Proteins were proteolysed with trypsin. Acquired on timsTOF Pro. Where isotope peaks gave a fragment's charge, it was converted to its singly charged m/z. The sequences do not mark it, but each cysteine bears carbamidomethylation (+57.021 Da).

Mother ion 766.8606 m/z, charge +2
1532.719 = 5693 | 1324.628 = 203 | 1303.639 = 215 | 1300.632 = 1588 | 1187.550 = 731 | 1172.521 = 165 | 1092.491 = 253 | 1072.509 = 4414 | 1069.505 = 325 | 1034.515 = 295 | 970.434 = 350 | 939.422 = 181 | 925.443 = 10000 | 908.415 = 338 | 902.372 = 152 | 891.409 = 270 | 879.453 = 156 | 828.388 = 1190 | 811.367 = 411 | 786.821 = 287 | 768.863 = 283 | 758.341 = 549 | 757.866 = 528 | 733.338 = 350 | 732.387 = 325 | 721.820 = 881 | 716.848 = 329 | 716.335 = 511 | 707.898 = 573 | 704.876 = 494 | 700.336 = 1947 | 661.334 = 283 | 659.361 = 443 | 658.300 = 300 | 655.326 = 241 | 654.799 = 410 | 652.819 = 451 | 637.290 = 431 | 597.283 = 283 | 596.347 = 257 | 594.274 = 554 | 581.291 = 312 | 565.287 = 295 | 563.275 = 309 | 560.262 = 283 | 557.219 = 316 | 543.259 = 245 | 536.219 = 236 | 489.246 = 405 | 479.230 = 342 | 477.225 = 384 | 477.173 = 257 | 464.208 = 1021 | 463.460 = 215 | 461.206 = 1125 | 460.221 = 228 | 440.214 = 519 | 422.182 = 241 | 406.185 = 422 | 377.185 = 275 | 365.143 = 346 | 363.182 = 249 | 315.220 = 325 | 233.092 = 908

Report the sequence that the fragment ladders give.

Precursor neutral mass is 1531.707 Da (m/z 766.8606, charge state 2+).

Beginning at water plus a proton (19.018), read the y ions from the C-terminus:
y(n) 377.185: +358.167 = an open gap
y(n) 464.208: +87.023 = S
y(n) 563.275: +99.067 = V
y(n) 700.336: +137.061 = H
y(n) 828.388: +128.052 = Q
y(n) 925.443: +97.055 = P
y(n) 1072.509: +147.066 = F
y(n) 1187.550: +115.041 = D
y(n) 1300.632: +113.082 = L/I
Subtract the last y ion from the whole peptide (MH+): 232.08 = a gap (could be M + T, in either order)

b ladder, read from the N-terminal end, beginning with a proton (1.007):
b2 233.092: +232.085 = a gap (could be M + T, in either order)
b4 461.206: +228.114 = a gap (could be D + L/I, or E + V, in either order)
b(n) 970.434: +509.228 = an open gap
b(n) 1069.505: +99.071 = V

What the steps support is [232.085]LDFPQHVS[358.167]; they leave the rest open. Any L could be I.

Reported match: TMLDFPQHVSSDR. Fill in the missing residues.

TM accounts for the 232.085 gap (calc. 232.088).
SDR accounts for the 358.167 gap (calc. 358.160).
Peptide mass: 1531.709 Da (calculated).

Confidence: 0.99
Peaks accounted for: {"233.09": "b2", "377.19": "y3", "406.19": "y7-NH3++", "461.21": "b4", "464.21": "y4", "563.28": "y5", "594.27": "y10++", "700.34": "y6", "716.34": "y12++", "757.87": "precursor-H2O++", "758.34": "precursor-NH3++", "811.37": "y7-NH3", "828.39": "y7", "908.42": "y8-NH3", "925.44": "y8", "970.43": "b8", "1069.51": "b9", "1072.51": "y9", "1187.55": "y10", "1300.63": "y11", "1532.72": "precursor"}